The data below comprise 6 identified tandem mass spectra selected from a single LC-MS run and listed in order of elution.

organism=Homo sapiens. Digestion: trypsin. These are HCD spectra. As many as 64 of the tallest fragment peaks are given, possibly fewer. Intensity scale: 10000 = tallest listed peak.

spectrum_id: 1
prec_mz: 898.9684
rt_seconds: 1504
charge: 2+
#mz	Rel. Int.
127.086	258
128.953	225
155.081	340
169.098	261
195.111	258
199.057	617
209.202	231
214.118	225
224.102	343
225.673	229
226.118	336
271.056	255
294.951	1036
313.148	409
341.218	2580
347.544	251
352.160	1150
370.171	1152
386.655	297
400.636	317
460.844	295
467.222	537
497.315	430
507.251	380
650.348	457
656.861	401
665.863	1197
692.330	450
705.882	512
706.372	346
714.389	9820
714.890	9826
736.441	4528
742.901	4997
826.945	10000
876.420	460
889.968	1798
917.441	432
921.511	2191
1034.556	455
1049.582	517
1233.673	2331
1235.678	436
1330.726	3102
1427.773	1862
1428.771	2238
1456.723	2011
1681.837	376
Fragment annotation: 341.218 y(3)+ +PPK | 497.315 y(4)+ +R | 736.441 y(7)+ +PAA | 1049.582 y(10)+ +QGQ | 1233.673 y(12)+ +PS | 1330.726 y(13)+ +P | 665.863 y(13)++ | 1427.773 y(14)+ +P | 714.389 y(14)++ | 742.901 y(15)++ +G | 826.945 y(17)++ +PA | 313.148 b(4)+ | 370.171 b(5)+ +G | 467.222 b(6)+ +P | 876.420 b(10)+ | 1456.723 b(16)+ | 656.861 y(13)-H2O++ | 705.882 y(14)-NH3++ | 224.102 b(3)-H2O+ | 352.160 b(5)-H2O+ | 214.118 a(3)+ | 889.968 precursor-H2O++ | 127.086 int(GP-CO) | 155.081 int(GP) | 169.098 int(PA) | 195.111 int(PP) | 226.118 int(QP) | 714.890 y(14)++ isotope | 1428.771 y(14)+ isotope
Best candidate: GSPAGPPPSQGQPAARPPK
Confidence: almost certain
PTMs: none | Formula: C78H125N25O24 | Mass error: -5.9 ppm | Protein match: Protein cramped-like (CRAMP1, Q96RY5) | Protein's organism: Homo sapiens | Measured neutral mass: 1795.922 Da

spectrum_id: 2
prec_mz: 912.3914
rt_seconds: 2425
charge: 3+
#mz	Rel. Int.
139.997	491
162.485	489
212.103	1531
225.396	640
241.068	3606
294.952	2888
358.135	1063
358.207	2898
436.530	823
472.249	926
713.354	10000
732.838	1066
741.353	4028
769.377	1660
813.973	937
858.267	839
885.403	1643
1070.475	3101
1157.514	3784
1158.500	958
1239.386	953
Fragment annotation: 358.207 y(3)+ +PNK | 472.249 y(4)+ +N | 713.354 y(7)+ +PGS | 885.403 y(9)+ +GD | 1070.475 y(11)+ +GQ | 1157.514 y(12)+ +S | 741.353 y(15)++ +PNL | 358.135 b(3)+ +NDQ | 732.838 y(15)-NH3++ | 212.103 int(NP)
Best candidate: NDQDTWDYTNPNLSGQGDPGSNPNK picked at isotope +1
Confidence: highly likely
PTMs: none | Formula: C113H164N34O46 | Protein match: Heterogeneous nuclear ribonucleoprotein L (HNRNPL, P14866) | Protein's organism: Homo sapiens | Measured neutral mass: 2734.152 Da (M+1 peak)

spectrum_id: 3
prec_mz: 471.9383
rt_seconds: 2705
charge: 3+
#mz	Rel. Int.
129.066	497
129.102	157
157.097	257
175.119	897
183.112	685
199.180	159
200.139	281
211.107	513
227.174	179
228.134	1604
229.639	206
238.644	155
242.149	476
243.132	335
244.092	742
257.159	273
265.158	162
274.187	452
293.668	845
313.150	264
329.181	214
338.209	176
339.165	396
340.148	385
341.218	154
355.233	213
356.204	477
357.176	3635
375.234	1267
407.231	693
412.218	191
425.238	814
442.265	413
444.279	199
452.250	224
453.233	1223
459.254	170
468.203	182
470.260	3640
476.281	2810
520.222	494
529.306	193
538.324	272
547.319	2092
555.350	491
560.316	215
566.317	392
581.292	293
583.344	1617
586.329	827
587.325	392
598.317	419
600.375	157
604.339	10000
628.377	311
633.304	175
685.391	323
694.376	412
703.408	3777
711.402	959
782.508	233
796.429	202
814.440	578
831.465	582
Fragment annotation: 175.119 y(1)+ +R | 274.187 y(2)+ +V | 375.234 y(3)+ +T | 476.281 y(4)+ +T | 238.644 y(4)++ | 547.319 y(5)+ +A | 604.339 y(6)+ +G | 703.408 y(7)+ +V | 831.465 y(8)+ +Q | 228.134 b(2)+ +LN | 357.176 b(3)+ +E | 470.260 b(4)+ +L | 583.344 b(5)+ +I | 711.402 b(6)+ +Q | 257.159 y(2)-NH3+ | 459.254 y(4)-NH3+ | 229.639 y(4)-H2O++ | 529.306 y(5)-H2O+ | 265.158 y(5)-H2O++ | 586.329 y(6)-H2O+ | 293.668 y(6)-H2O++ | 685.391 y(7)-H2O+ | 814.440 y(8)-NH3+ | 407.231 y(8)-H2O++ | 211.107 b(2)-NH3+ | 339.165 b(3)-H2O+ | 340.148 b(3)-NH3+ | 452.250 b(4)-H2O+ | 453.233 b(4)-NH3+ | 566.317 b(5)-NH3+ | 694.376 b(6)-NH3+ | 200.139 a(2)+ | 329.181 a(3)+ | 442.265 a(4)+ | 555.350 a(5)+ | 129.066 int(GA) | 129.102 int(VG-CO) | 157.097 int(VG) | 199.180 int(LI-CO) | 227.174 int(LI) | 242.149 int(IQ) | 243.132 int(EL) | 244.092 int(NE) | 341.218 int(IQV) | 355.233 int(LIQ)
Best candidate: LNELIQVGATTVR
Confidence: almost certain
PTMs: none | Formula: C61H108N18O20 | Mass error: -4.0 ppm | Protein match: Protein cramped-like (CRAMP1, Q96RY5) | Protein's organism: Homo sapiens | Measured neutral mass: 1412.793 Da

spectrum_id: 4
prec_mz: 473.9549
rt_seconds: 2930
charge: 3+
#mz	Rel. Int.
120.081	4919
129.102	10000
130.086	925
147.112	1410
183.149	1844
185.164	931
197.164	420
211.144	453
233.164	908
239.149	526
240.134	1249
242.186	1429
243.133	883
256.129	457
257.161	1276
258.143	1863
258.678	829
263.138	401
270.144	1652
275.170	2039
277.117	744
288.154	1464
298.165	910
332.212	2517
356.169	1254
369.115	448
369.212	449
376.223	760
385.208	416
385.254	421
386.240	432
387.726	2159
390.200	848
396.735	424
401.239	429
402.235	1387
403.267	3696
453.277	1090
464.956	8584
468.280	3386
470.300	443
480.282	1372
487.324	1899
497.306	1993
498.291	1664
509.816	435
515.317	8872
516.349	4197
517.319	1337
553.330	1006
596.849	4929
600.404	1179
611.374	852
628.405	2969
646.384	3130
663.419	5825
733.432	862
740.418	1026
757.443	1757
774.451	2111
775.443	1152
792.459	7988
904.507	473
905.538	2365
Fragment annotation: 147.112 y(1)+ +K | 275.170 y(2)+ +Q | 403.267 y(3)+ +K | 516.349 y(4)+ +L | 258.678 y(4)++ | 663.419 y(5)+ +F | 332.212 y(5)++ | 792.459 y(6)+ +E | 396.735 y(6)++ | 905.538 y(7)+ +I | 453.277 y(7)++ | 509.816 y(8)++ +L | 553.330 y(9)++ +S | 596.849 y(10)++ +S | 646.384 y(11)++ +V | 402.235 b(4)+ | 515.317 b(5)+ +L | 628.405 b(6)+ +I | 757.443 b(7)+ +E | 904.507 b(8)+ +F | 129.102 y(1)-H2O+ | 130.086 y(1)-NH3+ | 257.161 y(2)-H2O+ | 258.143 y(2)-NH3+ | 385.254 y(3)-H2O+ | 386.240 y(3)-NH3+ | 774.451 y(6)-H2O+ | 775.443 y(6)-NH3+ | 387.726 y(6)-H2O++ | 211.144 b(2)-NH3+ | 385.208 b(4)-NH3+ | 497.306 b(5)-H2O+ | 498.291 b(5)-NH3+ | 611.374 b(6)-NH3+ | 740.418 b(7)-NH3+ | 487.324 a(5)+ | 600.404 a(6)+ | 468.280 precursor-NH3+++ | 242.186 int(LK) | 243.133 int(IE) | 270.144 int(SSL-H2O) | 277.117 int(EF) | 288.154 int(SSL) | 390.200 int(IEF) | 401.239 int(SSLI) | 120.081 Imm-F
Best candidate: KVSSLIEFLKQK
Confidence: almost certain
PTMs: none | Formula: C66H114N16O18 | Mass error: -4.8 ppm | Protein match: Protein cramped-like (CRAMP1, Q96RY5) | Protein's organism: Homo sapiens | Measured neutral mass: 1418.843 Da

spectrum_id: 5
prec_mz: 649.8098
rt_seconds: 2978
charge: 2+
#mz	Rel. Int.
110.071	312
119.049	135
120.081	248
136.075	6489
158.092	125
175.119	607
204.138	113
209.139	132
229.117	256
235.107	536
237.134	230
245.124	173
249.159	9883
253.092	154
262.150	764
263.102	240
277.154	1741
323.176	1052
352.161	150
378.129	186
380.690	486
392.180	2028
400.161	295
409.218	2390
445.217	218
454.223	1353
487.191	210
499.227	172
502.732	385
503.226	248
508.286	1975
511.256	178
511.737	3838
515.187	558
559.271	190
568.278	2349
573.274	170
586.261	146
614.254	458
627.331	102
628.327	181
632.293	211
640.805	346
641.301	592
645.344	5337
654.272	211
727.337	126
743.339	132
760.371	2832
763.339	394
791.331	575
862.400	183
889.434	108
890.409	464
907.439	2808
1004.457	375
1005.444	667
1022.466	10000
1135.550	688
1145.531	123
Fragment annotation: 175.119 y(1)+ +R | 262.150 y(2)+ +S | 409.218 y(3)+ +F | 508.286 y(4)+ +V | 645.344 y(5)+ +H | 323.176 y(5)++ | 760.371 y(6)+ +D | 380.690 y(6)++ | 907.439 y(7)+ +F | 454.223 y(7)++ | 1022.466 y(8)+ +D | 511.737 y(8)++ | 1135.550 y(9)+ +I | 568.278 y(9)++ | 277.154 b(2)+ +YI | 392.180 b(3)+ +D | 654.272 b(5)+ +FD | 791.331 b(6)+ +H | 890.409 b(7)+ +V | 158.092 y(1)-NH3+ | 245.124 y(2)-NH3+ | 627.331 y(5)-H2O+ | 743.339 y(6)-NH3+ | 889.434 y(7)-H2O+ | 445.217 y(7)-H2O++ | 1004.457 y(8)-H2O+ | 1005.444 y(8)-NH3+ | 502.732 y(8)-H2O++ | 503.226 y(8)-NH3++ | 559.271 y(9)-H2O++ | 249.159 a(2)+ | 763.339 a(6)+ | 640.805 precursor-H2O++ | 641.301 precursor-NH3++ | 209.139 int(HV-CO) | 229.117 int(ID) | 235.107 int(FS) | 237.134 int(HV) | 253.092 int(DH) | 263.102 int(DF) | 352.161 int(DHV) | 378.129 int(DFD) | 400.161 int(FDH) | 499.227 int(FDHV) | 515.187 int(DFDH) | 110.071 Imm-H | 120.081 Imm-F | 136.075 Imm-Y
Best candidate: YIDFDHVFSR
Confidence: almost certain
PTMs: none | Formula: C61H83N15O17 | Mass error: -3.1 ppm | Protein match: Protein cramped-like (CRAMP1, Q96RY5) | Protein's organism: Homo sapiens | Measured neutral mass: 1297.605 Da

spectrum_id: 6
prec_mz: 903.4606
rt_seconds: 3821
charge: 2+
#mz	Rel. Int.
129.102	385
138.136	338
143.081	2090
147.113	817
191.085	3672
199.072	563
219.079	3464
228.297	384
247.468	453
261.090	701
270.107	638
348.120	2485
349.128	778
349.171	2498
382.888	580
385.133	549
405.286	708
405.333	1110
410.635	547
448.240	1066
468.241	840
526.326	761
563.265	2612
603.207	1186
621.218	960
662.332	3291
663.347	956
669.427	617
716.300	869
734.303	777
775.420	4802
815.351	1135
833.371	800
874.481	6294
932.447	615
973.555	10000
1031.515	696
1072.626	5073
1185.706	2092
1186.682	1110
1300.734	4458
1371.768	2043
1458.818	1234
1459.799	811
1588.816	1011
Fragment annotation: 147.113 y(1)+ +K | 349.171 y(3)+ +SD | 448.240 y(4)+ +V | 563.265 y(5)+ +D | 662.332 y(6)+ +V | 775.420 y(7)+ +L | 874.481 y(8)+ +V | 973.555 y(9)+ +V | 1072.626 y(10)+ +V | 1185.706 y(11)+ +L | 1300.734 y(12)+ +D | 1371.768 y(13)+ +A | 1458.818 y(14)+ +S | 219.079 b(2)+ +SM | 348.120 b(3)+ +E | 621.218 b(6)+ +SAD | 734.303 b(7)+ +L | 833.371 b(8)+ +V | 932.447 b(9)+ +V | 1031.515 b(10)+ +V | 129.102 y(1)-H2O+ | 603.207 b(6)-H2O+ | 716.300 b(7)-H2O+ | 815.351 b(8)-H2O+ | 191.085 a(2)+ | 261.090 int(ME)
Best candidate: SMESADLVVVLVDVSDK
Confidence: almost certain
PTMs: none | Formula: C77H132N18O29S | Mass error: -3.4 ppm | Protein match: GTPase Era, mitochondrial (ERAL1, O75616) | Protein's organism: Homo sapiens | Measured neutral mass: 1804.907 Da